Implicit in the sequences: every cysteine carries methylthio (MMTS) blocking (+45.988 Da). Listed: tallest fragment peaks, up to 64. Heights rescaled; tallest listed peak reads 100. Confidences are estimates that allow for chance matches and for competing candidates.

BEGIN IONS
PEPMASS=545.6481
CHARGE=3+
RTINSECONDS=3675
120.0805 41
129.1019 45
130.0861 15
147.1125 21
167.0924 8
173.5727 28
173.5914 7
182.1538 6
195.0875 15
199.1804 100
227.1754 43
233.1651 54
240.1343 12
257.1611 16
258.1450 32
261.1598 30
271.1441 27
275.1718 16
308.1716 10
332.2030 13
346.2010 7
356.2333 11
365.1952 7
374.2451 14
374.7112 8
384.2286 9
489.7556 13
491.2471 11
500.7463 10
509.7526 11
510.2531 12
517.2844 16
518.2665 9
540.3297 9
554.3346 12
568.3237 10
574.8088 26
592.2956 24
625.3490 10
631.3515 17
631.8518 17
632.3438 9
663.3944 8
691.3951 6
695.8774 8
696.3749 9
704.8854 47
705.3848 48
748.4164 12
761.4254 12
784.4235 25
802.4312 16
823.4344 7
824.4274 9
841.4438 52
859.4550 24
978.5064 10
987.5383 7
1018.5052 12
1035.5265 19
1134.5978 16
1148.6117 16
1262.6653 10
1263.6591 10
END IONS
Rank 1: unidentified
Measured neutral mass: 1633.922 Da

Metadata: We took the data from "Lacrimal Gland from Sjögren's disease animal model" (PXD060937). The sample derives from Mus musculus. The sample: material: lacrimal gland; strain: BALB/c; health: healthy control; time: 38 weeks of age; extract: urea lysate, S-Trap tryptic digest. Protein digestion was performed with trypsin. The instrument in this experiment was Orbitrap Fusion ETD; ions were fragmented by HCD.